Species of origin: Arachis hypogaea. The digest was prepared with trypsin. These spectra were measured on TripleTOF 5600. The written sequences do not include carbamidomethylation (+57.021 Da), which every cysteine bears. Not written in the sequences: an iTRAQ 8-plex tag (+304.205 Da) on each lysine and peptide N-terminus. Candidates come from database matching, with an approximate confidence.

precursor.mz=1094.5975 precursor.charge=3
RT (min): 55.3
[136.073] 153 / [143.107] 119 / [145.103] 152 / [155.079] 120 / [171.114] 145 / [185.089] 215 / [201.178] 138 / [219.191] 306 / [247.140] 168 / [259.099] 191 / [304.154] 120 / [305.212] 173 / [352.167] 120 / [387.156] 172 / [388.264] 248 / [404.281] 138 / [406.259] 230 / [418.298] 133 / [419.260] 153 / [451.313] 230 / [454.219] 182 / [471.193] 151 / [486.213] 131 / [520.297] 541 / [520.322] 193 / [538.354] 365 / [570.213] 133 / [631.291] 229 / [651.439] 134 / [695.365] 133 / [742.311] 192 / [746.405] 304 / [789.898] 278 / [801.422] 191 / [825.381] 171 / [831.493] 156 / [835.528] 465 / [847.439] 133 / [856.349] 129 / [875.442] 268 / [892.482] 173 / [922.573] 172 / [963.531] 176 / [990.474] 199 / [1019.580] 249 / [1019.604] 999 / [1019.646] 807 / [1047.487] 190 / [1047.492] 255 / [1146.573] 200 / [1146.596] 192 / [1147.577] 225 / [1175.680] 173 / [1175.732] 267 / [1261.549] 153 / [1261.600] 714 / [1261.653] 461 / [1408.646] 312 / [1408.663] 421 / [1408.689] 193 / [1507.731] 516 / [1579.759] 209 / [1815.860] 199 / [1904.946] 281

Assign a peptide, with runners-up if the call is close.
#1 TNPEEDGVDFVAATTAALGVPSPSLSK 0.99

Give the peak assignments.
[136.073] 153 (n/a) / [143.107] 119 (n/a) / [145.103] 152 (n/a) / [155.079] 120 (n/a) / [171.114] 145 (n/a) / [185.089] 215 (n/a) / [201.178] 138 (n/a) / [219.191] 306 (n/a) / [247.140] 168 (n/a) / [259.099] 191 (n/a) / [304.154] 120 (n/a) / [305.212] 173 (intact tag) / [352.167] 120 (n/a) / [387.156] 172 (internal DGVD) / [388.264] 248 (n/a) / [404.281] 138 (n/a) / [406.259] 230 (b1) / [418.298] 133 (n/a) / [419.260] 153 (n/a) / [451.313] 230 (y1) / [454.219] 182 (n/a) / [471.193] 151 (n/a) / [486.213] 131 (n/a) / [520.297] 541 (b2) / [520.322] 193 (n/a) / [538.354] 365 (y2) / [570.213] 133 (n/a) / [631.291] 229 (n/a) / [651.439] 134 (y3) / [695.365] 133 (n/a) / [742.311] 192 (n/a) / [746.405] 304 (b4) / [789.898] 278 (n/a) / [801.422] 191 (n/a) / [825.381] 171 (n/a) / [831.493] 156 (n/a) / [835.528] 465 (y5) / [847.439] 133 (n/a) / [856.349] 129 (n/a) / [875.442] 268 (b5) / [892.482] 173 (n/a) / [922.573] 172 (n/a) / [963.531] 176 (n/a) / [990.474] 199 (b6) / [1019.580] 249 (n/a) / [1019.604] 999 (y7) / [1019.646] 807 (n/a) / [1047.487] 190 (n/a) / [1047.492] 255 (b7) / [1146.573] 200 (b8) / [1146.596] 192 (n/a) / [1147.577] 225 (b8 13C) / [1175.680] 173 (y9) / [1175.732] 267 (n/a) / [1261.549] 153 (n/a) / [1261.600] 714 (b9) / [1261.653] 461 (n/a) / [1408.646] 312 (b10) / [1408.663] 421 (n/a) / [1408.689] 193 (n/a) / [1507.731] 516 (b11) / [1579.759] 209 (n/a) / [1815.860] 199 (n/a) / [1904.946] 281 (b16-H2O)